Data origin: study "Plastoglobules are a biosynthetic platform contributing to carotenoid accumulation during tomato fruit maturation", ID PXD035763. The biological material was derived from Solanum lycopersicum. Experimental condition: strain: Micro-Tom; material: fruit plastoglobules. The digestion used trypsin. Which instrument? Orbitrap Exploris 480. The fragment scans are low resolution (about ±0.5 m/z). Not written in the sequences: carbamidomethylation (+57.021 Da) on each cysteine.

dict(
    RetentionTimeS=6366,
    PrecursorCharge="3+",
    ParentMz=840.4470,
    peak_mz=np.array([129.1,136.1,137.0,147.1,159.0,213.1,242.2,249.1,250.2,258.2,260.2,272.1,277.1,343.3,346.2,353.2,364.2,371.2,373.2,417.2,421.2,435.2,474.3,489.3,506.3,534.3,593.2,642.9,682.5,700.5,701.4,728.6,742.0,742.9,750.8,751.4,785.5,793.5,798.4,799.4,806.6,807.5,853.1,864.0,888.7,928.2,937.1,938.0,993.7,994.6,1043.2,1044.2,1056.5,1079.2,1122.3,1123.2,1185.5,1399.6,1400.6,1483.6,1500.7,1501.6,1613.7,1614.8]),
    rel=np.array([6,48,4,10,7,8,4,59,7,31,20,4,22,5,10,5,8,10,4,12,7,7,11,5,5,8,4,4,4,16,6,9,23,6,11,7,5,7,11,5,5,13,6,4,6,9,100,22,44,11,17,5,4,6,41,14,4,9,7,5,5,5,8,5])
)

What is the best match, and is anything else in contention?
YISAVLPASTEELRGDEVDTIIK
Reliability: 99%

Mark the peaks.
147.1 is y1, 260.2 is y2, 373.2 is y3, 474.3 is y4, 853.1 is y15^2, 888.7 is y16^2, 937.1 is y17^2, 993.7 is y18^2, 1043.2 is y19^2, 1122.3 is y21^2, 277.1 is b2, 364.2 is b3, 435.2 is b4, 534.3 is b5, 129.1 is y1-H2O, 242.2 is y2-H2O, 928.2 is y17-H2O^2, 346.2 is b3-H2O, 417.2 is b4-H2O, 798.4 is b8-NH3, 785.5 is b15-H2O^2, 249.1 is a2, 136.1 is immonium Y

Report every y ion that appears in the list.
y1, y2, y3, y4, y15, y16, y17, y18, y19 and y21.

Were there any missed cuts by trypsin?
1, C-terminal to R14.

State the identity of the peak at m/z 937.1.
The annotation at m/z 937.1 is y17^2, which stands for the last 17 residues (PASTEELRGDEVDTIIK), charge 2+.

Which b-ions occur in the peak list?
b2, b3, b4 and b5.